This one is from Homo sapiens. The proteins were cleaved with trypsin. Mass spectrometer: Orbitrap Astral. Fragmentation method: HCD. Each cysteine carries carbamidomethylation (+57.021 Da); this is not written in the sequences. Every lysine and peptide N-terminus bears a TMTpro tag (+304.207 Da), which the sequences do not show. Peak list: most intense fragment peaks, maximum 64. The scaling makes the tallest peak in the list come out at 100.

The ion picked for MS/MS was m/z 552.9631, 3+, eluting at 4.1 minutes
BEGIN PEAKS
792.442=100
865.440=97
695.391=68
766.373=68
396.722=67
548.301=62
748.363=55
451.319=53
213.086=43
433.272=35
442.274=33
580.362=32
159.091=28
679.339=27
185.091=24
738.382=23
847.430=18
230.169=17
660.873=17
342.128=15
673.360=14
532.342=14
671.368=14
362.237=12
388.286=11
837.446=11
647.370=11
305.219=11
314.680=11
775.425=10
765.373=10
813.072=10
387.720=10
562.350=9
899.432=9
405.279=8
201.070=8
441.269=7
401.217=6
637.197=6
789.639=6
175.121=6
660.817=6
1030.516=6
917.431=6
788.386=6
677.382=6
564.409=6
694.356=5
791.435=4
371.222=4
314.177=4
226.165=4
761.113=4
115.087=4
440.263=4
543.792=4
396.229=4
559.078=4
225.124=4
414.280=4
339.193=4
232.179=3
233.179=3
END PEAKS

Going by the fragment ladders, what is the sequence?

The neutral mass calculated from the precursor m/z 552.9631 and charge 3+ is 1655.867 Da.

y series, reading in from the C-terminus, initial value water plus a proton (19.018):
y1 451.319: +432.301 = K(+304.21)
y2 580.362: +129.043 = E
y3 695.391: +115.029 = D
y4 792.442: +97.051 = P
Delta mass, final y ion to intact peptide (MH+): 864.43 = an unassigned stretch

Reading the b ions from the N-terminus, with a proton (1.007) as the start:
b1 362.237: +361.230 = G with the terminal +304.21
b2 433.272: +71.035 = A
b3 548.301: +115.029 = D
b4 679.339: +131.038 = M
b5 766.373: +87.034 = S
b6 865.440: +99.067 = V

The assignment is GADMSVPDEK, and calculation gives its mass as 1655.869 Da.

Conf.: firm
Peak annotations: 451.319 -> y1 +K | 226.165 -> y1++ | 580.362 -> y2 +E | 695.391 -> y3 +D | 792.442 -> y4 +P | 396.722 -> y4++ | 362.237 -> b1 +G | 433.272 -> b2 +A | 548.301 -> b3 +D | 679.339 -> b4 +M | 766.373 -> b5 +S | 865.440 -> b6 +V | 562.350 -> y2-H2O | 677.382 -> y3-H2O | 339.193 -> y3-H2O++ | 775.425 -> y4-NH3 | 387.720 -> y4-H2O++ | 748.363 -> b5-H2O | 847.430 -> b6-H2O | 405.279 -> a2 | 738.382 -> a5 | 837.446 -> a6 | 185.091 -> internal PD-CO | 213.086 -> internal PD | 342.128 -> internal PDE